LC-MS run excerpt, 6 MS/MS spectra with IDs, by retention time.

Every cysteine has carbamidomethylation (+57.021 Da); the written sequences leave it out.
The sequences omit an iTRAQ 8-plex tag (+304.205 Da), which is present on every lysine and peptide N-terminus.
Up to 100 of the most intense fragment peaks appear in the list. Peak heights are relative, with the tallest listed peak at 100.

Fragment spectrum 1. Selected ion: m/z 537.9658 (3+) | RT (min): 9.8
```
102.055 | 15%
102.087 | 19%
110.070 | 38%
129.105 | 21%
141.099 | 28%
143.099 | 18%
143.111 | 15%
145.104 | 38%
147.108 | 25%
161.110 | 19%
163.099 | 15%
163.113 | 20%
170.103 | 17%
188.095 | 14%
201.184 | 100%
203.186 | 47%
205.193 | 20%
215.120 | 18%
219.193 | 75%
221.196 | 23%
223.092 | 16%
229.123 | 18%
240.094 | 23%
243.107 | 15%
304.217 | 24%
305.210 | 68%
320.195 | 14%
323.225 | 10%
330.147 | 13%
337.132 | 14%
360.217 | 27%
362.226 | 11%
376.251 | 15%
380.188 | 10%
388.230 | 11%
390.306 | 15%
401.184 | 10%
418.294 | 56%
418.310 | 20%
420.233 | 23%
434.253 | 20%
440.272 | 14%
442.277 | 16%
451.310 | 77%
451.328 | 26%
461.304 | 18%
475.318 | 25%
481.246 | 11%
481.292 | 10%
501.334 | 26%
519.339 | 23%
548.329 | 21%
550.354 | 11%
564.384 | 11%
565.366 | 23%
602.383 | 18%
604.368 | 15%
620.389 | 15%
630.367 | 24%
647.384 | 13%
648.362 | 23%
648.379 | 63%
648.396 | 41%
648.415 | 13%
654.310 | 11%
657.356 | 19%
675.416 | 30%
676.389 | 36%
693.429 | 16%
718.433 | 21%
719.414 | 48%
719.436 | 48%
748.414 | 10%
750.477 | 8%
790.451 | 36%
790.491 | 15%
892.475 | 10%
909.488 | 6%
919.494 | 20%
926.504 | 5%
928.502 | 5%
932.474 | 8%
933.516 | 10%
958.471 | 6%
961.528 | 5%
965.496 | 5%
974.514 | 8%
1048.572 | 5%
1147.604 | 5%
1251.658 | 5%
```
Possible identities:
* LTEAAEQNK [almost certain]
Error: -20.7 ppm | Matched intensity: 28% | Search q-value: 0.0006 | Measured neutral mass: 1610.876 Da
Peak labels: 305.210 is whole tag; 390.306 is a1; 418.294 is b1; 451.310 is y1; 501.334 is b2-H2O; 519.339 is b2; 548.329 is y2-NH3; 565.366 is y2; 620.389 is a3; 630.367 is b3-H2O; 648.379 is b3; 676.389 is y3-NH3; 719.414 is b4; 790.451 is b5; 919.494 is b6

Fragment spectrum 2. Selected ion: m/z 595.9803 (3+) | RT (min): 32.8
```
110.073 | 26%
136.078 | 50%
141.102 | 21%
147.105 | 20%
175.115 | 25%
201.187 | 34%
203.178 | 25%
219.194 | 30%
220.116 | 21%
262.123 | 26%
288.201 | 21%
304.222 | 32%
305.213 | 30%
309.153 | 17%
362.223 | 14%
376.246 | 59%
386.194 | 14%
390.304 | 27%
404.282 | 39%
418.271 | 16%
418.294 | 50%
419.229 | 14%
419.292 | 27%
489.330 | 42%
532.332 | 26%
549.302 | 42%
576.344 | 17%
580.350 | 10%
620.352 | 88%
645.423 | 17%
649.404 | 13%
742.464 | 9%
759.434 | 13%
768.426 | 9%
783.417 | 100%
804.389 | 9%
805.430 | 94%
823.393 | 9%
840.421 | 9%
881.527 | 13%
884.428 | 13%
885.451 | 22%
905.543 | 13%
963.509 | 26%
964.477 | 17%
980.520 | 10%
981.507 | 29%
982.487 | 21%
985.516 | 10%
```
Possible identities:
* LASGGDPTYAFNIR [highly likely]
Error: -9.7 ppm | Matched intensity: 43% | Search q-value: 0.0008 | Measured neutral mass: 1784.919 Da
Peak labels: 175.115 is y1; 288.201 is y2; 305.213 is whole tag; 390.304 is a1; 418.294 is b1; 489.330 is b2; 620.352 is y5; 783.417 is y6; 805.430 is b6; 963.509 is y8-H2O; 964.477 is y8-NH3; 981.507 is y8; 985.516 is b8-H2O

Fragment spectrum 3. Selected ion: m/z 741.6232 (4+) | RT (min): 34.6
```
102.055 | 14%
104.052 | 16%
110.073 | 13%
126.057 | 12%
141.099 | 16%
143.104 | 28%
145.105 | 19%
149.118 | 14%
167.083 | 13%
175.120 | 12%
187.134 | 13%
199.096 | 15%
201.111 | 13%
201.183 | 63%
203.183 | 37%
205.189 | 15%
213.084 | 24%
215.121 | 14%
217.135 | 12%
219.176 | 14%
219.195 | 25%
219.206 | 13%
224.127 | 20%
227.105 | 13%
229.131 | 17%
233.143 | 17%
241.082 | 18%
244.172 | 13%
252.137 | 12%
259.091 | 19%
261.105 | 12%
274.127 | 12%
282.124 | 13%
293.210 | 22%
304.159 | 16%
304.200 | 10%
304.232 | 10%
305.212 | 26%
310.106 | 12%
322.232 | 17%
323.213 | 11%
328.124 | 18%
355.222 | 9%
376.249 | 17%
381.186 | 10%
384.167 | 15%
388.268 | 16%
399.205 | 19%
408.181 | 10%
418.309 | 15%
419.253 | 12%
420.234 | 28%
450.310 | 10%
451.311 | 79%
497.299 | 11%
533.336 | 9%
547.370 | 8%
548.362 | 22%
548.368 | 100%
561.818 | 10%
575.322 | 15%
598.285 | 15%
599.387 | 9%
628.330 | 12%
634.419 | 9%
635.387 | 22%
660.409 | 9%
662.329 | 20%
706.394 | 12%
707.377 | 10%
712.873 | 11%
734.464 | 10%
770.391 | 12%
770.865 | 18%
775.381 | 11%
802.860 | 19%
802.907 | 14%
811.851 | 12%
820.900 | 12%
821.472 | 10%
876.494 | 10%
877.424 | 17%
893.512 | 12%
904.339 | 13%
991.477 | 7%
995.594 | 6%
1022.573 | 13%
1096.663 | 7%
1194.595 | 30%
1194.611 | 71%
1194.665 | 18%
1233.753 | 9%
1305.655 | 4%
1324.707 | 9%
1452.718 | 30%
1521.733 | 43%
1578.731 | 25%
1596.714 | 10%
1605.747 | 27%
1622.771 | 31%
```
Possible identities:
* DRFGLEGDEESTMLEESVSPK [almost certain]
Error: -1.8 ppm | Matched intensity: 32% | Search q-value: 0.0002 | Measured neutral mass: 2962.464 Da
Peak labels: 102.055 is imm(E); 104.052 is imm(M); 305.212 is whole tag; 420.234 is b1; 451.311 is y1; 548.368 is y2; 662.329 is b9^2+; 706.394 is b3-NH3; 712.873 is y10^2+; 734.464 is y4; 820.900 is b12^2+; 876.494 is b5-NH3; 893.512 is b5; 1022.573 is b6; 1194.595 is y19^2+; 1194.611 is b8; 1305.655 is b9-H2O; 1452.718 is b10; 1521.733 is b11-H2O; 1622.771 is b12-H2O

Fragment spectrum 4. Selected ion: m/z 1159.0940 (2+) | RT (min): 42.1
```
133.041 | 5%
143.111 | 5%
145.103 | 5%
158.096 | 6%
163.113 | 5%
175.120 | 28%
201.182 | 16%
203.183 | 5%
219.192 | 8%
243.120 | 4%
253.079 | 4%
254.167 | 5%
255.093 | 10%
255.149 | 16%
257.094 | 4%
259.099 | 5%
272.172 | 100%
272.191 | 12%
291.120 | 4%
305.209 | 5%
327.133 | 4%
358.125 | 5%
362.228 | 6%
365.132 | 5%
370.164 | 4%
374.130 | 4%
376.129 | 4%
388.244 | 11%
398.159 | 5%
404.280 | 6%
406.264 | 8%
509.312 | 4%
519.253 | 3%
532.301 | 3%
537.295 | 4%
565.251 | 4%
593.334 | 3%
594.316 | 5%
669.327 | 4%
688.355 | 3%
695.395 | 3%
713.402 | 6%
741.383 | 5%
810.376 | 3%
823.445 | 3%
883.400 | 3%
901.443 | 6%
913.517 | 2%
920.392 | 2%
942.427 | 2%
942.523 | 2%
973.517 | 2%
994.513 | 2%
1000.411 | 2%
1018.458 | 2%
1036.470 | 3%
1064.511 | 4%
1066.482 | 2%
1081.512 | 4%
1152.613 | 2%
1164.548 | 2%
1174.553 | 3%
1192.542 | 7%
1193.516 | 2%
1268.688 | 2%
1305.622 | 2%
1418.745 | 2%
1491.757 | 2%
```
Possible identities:
* TMGFCYQILTEPNADPR [almost certain]
Error: +23.7 ppm | Matched intensity: 47% | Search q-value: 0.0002 | Measured neutral mass: 2316.173 Da
Peak labels: 133.041 is imm(C(cam)); 175.120 is y1; 255.149 is y2-NH3; 272.172 is y2; 305.209 is whole tag; 406.264 is b1; 509.312 is a2; 537.295 is b2; 594.316 is b3; 669.327 is y6; 741.383 is b4; 883.400 is b5-H2O; 994.513 is y9-H2O; 1164.548 is a7; 1174.553 is b7-H2O; 1192.542 is b7; 1305.622 is b8

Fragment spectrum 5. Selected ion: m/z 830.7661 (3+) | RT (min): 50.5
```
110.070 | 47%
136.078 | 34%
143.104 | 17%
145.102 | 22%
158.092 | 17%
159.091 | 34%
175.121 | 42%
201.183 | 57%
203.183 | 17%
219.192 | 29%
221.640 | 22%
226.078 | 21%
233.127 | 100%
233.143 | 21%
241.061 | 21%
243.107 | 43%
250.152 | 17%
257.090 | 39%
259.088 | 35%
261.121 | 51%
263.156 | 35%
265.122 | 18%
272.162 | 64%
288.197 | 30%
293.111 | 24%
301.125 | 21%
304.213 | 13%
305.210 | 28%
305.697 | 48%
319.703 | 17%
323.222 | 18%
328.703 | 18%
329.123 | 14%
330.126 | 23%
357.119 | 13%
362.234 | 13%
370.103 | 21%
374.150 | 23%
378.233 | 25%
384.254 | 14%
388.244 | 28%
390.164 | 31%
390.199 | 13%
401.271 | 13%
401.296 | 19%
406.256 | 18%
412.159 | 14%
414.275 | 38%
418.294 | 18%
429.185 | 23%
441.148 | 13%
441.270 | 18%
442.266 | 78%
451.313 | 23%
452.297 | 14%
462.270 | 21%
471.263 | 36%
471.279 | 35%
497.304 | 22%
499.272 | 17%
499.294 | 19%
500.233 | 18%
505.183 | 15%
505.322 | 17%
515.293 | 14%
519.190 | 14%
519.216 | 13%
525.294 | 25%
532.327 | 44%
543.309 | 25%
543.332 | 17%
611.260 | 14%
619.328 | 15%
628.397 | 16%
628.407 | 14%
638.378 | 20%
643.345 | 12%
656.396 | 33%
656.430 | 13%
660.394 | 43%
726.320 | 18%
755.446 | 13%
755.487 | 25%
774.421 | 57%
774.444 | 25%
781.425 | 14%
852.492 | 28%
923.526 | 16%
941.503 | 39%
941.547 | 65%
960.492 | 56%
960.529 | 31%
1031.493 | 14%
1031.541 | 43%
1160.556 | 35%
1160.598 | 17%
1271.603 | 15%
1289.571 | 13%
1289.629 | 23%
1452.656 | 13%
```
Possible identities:
* HTLVADPYEEAWNQMLLR [almost certain]
Error: +3.4 ppm | Matched intensity: 43% | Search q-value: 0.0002 | Measured neutral mass: 2489.276 Da
Peak labels: 110.070 is imm(H); 136.078 is imm(Y); 158.092 is y1-NH3; 159.091 is imm(W); 175.121 is y1; 221.640 is b1^2+; 263.156 is b2-H2O^2+; 272.162 is b2^2+; 305.210 is whole tag; 319.703 is b3-H2O^2+; 328.703 is b3^2+; 330.126 is int(EEA); 374.150 is int(NQM); 378.233 is b4^2+; 384.254 is y3-NH3; 390.164 is int(PYE); 414.275 is a1; 429.185 is int(WNQ); 442.266 is b1; 462.270 is b6-H2O^2+; 471.279 is b6^2+; 515.293 is y4-NH3; 532.327 is y4; 543.309 is b2; 628.407 is a3; 656.396 is b3; 660.394 is y5; 774.421 is y6; 923.526 is b6-H2O; 941.547 is b6; 960.492 is y7; 1031.541 is y8; 1160.598 is y9; 1271.603 is y10-H2O; 1289.629 is y10

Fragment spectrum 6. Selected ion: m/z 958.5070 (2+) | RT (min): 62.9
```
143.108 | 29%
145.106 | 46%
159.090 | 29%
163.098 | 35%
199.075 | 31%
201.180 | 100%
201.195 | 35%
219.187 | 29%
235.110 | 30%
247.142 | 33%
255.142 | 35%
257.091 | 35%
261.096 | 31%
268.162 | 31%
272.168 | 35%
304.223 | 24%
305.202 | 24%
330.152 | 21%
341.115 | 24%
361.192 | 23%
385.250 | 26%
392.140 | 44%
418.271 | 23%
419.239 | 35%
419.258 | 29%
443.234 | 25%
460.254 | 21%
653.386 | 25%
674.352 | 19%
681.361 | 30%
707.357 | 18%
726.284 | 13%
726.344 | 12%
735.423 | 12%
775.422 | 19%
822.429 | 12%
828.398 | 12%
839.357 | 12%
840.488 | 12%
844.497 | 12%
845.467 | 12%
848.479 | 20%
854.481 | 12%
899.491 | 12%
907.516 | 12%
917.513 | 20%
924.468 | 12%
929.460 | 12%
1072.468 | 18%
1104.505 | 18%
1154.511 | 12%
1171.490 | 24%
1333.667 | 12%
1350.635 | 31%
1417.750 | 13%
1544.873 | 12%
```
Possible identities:
* NFDFEDVFVNIPR [highly likely]
Error: +11.0 ppm | Matched intensity: 19% | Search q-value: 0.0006 | Measured neutral mass: 1914.999 Da
Peak labels: 255.142 is y2-NH3; 272.168 is y2; 385.250 is y3; 419.258 is b1; 681.361 is b3; 828.398 is b4; 844.497 is y7; 1072.468 is b6; 1154.511 is b7-NH3; 1333.667 is y11-NH3; 1350.635 is y11

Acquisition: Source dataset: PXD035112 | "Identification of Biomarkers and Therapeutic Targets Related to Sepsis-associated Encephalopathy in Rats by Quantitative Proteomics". Species: Rattus norvegicus. The study looks for brain proteins altered in sepsis-associated encephalopathy in a rat model. Rats got cecal ligation and puncture (CLP) or sham surgery, whole brains were taken 24 h later, and pooled brain lysates from both groups were compared by isobaric-labelled quantitative proteomics. The sample: strain: Sprague-Dawley; material: whole brain tissue; time: 24 h after surgery; mixed groups: cecal ligation and puncture sepsis and sham surgery. Protein digestion was performed with trypsin. What were the spectra measured on? TripleTOF 5600.